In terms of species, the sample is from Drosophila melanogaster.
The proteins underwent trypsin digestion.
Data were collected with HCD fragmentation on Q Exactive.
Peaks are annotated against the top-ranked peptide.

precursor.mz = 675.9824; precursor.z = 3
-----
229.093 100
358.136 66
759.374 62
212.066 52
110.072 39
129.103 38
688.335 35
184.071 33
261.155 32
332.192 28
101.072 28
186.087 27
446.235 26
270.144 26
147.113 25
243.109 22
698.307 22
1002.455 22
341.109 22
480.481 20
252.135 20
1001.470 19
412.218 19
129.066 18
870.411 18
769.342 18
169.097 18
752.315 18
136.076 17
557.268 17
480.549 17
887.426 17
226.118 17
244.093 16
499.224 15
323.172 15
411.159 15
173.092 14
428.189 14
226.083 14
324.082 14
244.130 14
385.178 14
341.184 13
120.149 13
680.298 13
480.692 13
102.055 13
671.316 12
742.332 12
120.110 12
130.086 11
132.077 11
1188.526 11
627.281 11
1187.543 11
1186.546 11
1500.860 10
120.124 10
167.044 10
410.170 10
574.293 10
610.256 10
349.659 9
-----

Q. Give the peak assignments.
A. 147.113 y1 +K | 261.155 y2 +N | 332.192 y3 +A | 446.235 y4 +N | 574.293 y5 +Q | 688.335 y6 +N | 759.374 y7 +A | 887.426 y8 +Q | 1001.470 y9 +N | 1186.546 y11 +GQ | 229.093 b2 +NN | 358.136 b3 +E | 627.281 b6 +PAT | 698.307 b7 +A | 769.342 b8 +A | 129.103 y1-H2O | 130.086 y1-NH3 | 244.130 y2-NH3 | 557.268 y5-NH3 | 671.316 y6-NH3 | 870.411 y8-NH3 | 212.066 b2-NH3 | 341.109 b3-NH3 | 680.298 b7-H2O | 752.315 b8-NH3 | 129.066 internal-AG | 169.097 internal-PA | 173.092 internal-AT | 186.087 internal-GQ | 226.083 internal-NE-H2O | 243.109 internal-QN | 244.093 internal-NE | 252.135 internal-PAT-H2O | 270.144 internal-PAT | 341.184 internal-PATA | 412.218 internal-PATAA | 428.189 internal-GQNQ | 101.072 imm Q | 102.055 imm E | 1187.543 y11 M+1

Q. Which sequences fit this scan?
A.
* NNEPATAAAGQNQANQNANK, confident